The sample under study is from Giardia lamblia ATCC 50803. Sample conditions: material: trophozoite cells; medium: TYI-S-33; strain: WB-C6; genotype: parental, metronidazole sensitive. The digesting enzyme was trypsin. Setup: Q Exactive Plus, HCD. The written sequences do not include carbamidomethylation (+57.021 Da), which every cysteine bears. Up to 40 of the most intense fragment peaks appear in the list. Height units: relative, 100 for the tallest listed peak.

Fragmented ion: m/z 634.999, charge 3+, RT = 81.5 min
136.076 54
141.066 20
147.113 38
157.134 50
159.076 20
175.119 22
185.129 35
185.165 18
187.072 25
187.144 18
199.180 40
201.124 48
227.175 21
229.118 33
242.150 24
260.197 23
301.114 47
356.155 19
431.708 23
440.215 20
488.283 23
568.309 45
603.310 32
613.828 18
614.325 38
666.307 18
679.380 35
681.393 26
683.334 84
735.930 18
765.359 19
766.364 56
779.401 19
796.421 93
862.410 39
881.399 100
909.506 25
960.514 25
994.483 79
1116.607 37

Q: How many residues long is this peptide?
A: 16 residues in total.

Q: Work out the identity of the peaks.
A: y1 (147.113), y2 (260.197), y4 (488.283), y5 (603.310), y7 (881.399), y8 (994.483), b2 (229.118), b6 (683.334), b7 (796.421), b8 (909.506), b6-NH3 (666.307), b7-NH3 (779.401), a2 (201.124), int. IL-CO (199.180), int. IL (227.175), int. PDNI (440.215), imm. Y (136.076)

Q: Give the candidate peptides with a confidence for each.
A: DIKPDNILLDYDNNIK (secure, 99%)

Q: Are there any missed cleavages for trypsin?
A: The peptide contains none.

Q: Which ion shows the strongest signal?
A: What appears at m/z 881.399 is y7, namely the last 7 residues (DYDNNIK), charge 1+.

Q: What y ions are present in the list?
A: y1, y2, y4, y5, y7 and y8.

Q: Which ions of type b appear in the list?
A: b2, b6, b7 and b8.